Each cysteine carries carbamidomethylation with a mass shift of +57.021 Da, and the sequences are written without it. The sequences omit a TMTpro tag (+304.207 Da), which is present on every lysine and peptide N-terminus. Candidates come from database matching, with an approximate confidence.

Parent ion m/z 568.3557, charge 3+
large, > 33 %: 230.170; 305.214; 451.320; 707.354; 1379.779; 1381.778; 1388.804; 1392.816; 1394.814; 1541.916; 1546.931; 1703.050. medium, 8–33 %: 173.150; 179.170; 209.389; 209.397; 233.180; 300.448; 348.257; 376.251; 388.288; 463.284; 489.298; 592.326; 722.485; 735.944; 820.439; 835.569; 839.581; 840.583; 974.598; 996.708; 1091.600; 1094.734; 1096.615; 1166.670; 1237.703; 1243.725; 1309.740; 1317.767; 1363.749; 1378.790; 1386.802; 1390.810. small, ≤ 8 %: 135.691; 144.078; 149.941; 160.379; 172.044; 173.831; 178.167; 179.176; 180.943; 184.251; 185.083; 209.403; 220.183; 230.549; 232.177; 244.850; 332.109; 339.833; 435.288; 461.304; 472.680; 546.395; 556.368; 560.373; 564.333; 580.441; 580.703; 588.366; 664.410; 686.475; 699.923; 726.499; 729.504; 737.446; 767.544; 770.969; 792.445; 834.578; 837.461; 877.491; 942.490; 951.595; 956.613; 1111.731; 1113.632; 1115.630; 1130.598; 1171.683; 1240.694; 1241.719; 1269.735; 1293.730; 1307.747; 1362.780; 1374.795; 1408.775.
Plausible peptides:
1. ASEDLKK - 0.99
Chemical formula: C57[13C]21H134N12[15N]6O22; Precursor error: +0.4 ppm; Intensity explained: 22%; Bond coverage: 6 of 6; Residues whose order the peaks leave open: none
Assigned peaks: intact tag at 305.214, a1 at 348.257, b1 at 376.251, a2 at 435.288, y1 at 451.320, b2 at 463.284, y4(2+) at 556.368, a3 at 564.333, b3 at 592.326, y6(2+) at 664.410, b4 at 707.354, a5 at 792.445, b5 at 820.439, y3 at 996.708, y4 at 1111.731, precursor at 1703.050

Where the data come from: Derived from Homo sapiens. Digested with trypsin. The instrument in this experiment was Q Exactive HF-X. Fragment m/z values are singly charged equivalents where a charge could be assigned, and as recorded otherwise.